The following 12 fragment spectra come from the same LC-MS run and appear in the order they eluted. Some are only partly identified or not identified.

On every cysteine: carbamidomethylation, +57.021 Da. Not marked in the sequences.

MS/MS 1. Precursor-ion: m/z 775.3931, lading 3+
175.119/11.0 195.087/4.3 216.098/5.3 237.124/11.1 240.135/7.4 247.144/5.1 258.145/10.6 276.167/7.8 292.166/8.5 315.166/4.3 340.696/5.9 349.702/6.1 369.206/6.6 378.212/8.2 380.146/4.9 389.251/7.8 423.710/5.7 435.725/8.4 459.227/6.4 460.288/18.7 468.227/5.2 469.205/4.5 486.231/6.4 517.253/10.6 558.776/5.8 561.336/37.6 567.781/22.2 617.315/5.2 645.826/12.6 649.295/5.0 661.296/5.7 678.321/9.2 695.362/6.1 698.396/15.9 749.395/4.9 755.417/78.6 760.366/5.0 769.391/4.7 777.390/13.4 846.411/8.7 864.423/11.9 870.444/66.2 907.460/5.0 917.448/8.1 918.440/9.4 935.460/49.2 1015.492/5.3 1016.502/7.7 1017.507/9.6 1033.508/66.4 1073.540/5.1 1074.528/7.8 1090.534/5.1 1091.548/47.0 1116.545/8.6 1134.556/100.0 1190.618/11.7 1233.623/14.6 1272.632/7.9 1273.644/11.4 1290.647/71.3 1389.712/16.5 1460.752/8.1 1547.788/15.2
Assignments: no ion series assigned
Candidate: no peptide assigned

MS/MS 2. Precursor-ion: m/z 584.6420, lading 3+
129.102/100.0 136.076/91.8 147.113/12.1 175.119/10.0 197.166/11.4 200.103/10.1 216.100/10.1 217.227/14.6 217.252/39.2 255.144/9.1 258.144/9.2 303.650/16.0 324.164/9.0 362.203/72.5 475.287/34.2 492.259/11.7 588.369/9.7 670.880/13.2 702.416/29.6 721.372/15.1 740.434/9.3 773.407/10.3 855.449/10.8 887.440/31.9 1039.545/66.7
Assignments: no ion series assigned
Candidate: unknown

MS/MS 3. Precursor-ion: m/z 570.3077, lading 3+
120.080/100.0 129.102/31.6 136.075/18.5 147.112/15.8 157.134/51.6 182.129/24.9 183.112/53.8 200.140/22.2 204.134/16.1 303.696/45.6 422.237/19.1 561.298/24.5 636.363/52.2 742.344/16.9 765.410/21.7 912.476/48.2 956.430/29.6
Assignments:
129.102 y1-H2O
147.112 y1
182.129 b2-H2O
183.112 b2-NH3
200.140 b2
204.134 y2
561.298 b12(2+)
Candidate: KAAPQGAIPEGTVIGDGK
Confidence: 0.35
Alternative assignments: something unlisted [0.65]

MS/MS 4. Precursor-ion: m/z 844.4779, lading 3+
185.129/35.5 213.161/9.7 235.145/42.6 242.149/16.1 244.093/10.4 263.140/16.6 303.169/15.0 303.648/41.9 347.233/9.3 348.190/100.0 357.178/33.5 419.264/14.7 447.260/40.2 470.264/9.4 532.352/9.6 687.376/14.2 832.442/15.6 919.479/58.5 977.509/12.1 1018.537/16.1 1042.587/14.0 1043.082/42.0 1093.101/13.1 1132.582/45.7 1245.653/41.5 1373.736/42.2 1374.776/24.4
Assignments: no ion series assigned
Candidate: unknown
Seems to contain ions of: ALYVLQDAGLIKLNVSGDELATVK, 3+, precursor 844.14. Ions: b2 185.129, b3 348.190, b4 447.260, y8 832.442, y9 919.479, y10 1018.537, y11 1132.582

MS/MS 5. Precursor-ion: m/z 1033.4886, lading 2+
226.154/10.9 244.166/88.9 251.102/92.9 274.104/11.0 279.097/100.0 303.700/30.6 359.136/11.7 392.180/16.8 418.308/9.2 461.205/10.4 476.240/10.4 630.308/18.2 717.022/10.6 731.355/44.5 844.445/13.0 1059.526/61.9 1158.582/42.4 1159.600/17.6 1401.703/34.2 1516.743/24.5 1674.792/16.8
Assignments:
731.355 y7
Candidate: FDQYMYPYVKADLEAGR
Confidence: 0.45
Alternative assignments: something unlisted [0.55]

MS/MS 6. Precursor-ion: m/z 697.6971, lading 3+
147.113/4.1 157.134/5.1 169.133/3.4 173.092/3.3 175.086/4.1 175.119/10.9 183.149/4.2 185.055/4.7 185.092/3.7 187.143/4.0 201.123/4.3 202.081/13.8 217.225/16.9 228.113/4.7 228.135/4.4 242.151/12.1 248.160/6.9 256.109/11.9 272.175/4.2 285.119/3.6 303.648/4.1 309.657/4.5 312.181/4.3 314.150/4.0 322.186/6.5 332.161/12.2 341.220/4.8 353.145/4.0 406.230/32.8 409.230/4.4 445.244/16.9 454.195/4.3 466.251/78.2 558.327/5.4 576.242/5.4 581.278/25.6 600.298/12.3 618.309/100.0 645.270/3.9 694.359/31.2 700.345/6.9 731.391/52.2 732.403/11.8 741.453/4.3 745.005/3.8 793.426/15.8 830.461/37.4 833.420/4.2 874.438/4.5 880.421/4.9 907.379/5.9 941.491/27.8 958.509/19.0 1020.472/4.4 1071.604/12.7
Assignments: no ion series assigned
Candidate: unidentified
Seems to contain ions of: ALHDNFSIKEGLM(+15.99)TTIHAYTGDQMVLDGPHR, 5+, precursor 697.54. Ions: y1 175.119, b3 322.186, y3 409.230, y4 466.251, y5 581.278, y6 694.359

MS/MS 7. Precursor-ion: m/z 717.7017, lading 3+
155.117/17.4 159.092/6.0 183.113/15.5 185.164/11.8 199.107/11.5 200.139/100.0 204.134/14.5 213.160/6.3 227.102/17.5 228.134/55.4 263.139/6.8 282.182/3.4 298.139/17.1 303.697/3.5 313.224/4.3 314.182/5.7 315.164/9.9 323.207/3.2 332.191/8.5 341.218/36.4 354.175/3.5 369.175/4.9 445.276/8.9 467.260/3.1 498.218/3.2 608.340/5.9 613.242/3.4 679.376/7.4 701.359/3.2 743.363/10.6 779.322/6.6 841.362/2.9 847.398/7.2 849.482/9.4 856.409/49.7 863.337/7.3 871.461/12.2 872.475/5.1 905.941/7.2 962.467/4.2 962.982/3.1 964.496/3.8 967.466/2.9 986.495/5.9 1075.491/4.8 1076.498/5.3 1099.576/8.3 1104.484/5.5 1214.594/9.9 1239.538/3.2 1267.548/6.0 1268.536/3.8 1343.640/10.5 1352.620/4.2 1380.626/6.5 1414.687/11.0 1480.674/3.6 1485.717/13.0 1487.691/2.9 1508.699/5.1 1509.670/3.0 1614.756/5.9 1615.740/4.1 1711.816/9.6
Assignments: no ion series assigned
Candidate: not identified

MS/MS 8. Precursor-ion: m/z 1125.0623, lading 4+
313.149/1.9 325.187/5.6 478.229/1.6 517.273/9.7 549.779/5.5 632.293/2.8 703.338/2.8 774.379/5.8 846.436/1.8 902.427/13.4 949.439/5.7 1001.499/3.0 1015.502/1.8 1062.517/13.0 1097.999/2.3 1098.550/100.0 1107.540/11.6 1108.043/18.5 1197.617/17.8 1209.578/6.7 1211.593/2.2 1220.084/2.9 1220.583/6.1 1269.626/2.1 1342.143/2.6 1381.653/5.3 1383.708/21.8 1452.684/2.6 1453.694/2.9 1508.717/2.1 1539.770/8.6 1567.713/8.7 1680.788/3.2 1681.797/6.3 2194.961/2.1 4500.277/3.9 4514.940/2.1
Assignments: no ion series assigned
Candidate: no reliable match

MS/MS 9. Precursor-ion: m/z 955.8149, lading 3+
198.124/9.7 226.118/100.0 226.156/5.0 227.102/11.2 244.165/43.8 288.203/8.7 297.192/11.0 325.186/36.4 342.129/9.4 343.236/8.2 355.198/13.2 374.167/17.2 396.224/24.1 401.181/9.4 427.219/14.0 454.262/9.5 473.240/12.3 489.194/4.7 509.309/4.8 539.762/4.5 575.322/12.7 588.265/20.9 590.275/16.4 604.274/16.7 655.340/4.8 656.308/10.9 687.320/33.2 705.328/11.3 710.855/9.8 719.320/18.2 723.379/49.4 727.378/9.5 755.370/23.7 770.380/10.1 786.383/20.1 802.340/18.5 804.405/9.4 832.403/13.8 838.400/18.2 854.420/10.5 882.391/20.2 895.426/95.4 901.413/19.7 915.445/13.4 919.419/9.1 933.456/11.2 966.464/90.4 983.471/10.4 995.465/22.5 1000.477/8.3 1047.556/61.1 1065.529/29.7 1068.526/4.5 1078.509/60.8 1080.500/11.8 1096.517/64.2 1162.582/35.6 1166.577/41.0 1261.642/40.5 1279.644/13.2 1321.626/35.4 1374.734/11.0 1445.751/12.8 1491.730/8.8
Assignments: no ion series assigned
Candidate: none found
Seems to contain ions of: YPLTDYELTPQVAIVDPEFVMTVPK, 3+, precursor 955.82. Ions: y2 244.165, y3 343.236, y5 575.322, b7 882.391, y9 1047.556, b9 1096.517, y10 1162.582, y11 1261.642, b11 1321.626, y12 1374.734, b13 1491.730

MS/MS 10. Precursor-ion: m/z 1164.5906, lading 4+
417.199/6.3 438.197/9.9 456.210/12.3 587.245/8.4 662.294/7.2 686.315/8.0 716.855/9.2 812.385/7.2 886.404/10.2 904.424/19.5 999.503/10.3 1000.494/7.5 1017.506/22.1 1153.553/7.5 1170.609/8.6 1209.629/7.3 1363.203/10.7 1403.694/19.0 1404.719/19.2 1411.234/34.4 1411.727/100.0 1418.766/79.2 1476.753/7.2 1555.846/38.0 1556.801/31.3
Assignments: no ion series assigned
Candidate: unidentified

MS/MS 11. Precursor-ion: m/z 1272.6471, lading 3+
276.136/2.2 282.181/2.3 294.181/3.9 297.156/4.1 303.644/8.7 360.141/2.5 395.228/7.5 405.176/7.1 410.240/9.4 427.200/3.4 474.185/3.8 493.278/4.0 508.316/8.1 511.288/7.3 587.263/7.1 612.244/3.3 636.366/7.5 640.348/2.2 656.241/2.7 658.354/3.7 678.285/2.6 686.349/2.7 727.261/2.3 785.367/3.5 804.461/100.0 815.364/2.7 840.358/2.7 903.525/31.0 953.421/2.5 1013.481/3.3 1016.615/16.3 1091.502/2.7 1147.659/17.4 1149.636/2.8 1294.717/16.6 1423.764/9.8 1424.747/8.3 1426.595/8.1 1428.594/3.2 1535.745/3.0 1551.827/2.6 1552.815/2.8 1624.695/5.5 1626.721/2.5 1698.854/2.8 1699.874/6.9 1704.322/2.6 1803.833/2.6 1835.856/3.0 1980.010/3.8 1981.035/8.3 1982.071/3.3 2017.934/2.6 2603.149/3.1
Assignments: no ion series assigned
Candidate: none found

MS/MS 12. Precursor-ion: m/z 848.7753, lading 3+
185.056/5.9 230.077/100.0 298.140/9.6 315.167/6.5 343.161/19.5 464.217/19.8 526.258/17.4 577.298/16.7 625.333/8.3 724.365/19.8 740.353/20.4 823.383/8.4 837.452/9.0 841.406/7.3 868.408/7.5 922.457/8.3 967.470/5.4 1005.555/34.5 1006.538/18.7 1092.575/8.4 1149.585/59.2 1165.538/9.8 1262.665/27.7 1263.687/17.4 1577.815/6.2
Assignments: no ion series assigned
Candidate: not identified

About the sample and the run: Material from Streptococcus mutans serotype C was analysed. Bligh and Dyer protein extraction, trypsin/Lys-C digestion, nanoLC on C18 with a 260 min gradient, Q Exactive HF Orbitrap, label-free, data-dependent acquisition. Proteins were subjected to digestion with trypsin. The data come from Q Exactive HF.